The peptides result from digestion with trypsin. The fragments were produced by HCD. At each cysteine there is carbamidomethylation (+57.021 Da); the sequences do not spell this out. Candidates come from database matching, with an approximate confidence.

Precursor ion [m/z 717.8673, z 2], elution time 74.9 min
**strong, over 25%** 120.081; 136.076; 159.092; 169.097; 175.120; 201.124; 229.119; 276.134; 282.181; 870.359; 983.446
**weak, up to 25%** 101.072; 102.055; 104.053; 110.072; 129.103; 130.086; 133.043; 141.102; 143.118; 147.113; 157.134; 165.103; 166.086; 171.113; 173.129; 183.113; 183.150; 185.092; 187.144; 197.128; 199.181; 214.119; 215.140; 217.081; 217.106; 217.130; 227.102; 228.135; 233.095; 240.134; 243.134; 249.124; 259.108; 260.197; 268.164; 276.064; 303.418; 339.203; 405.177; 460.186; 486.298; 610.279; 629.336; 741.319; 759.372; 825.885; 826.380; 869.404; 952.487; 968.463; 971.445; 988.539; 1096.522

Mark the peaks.
120.081: F immonium
983.446: y8
870.359: y7
282.181: int PAI
175.120: y1
1096.522: y9
143.118: a2
741.319: y6
171.113: b2
610.279: y5
102.055: E immonium
104.053: M immonium
268.164: b3
339.203: b4
133.043: C(cam) immonium
240.134: int APA

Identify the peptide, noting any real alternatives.
VAPAIIEMGCFAR 99%

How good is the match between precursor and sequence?
m/z (calc) = 717.8652; error = +2.9 ppm.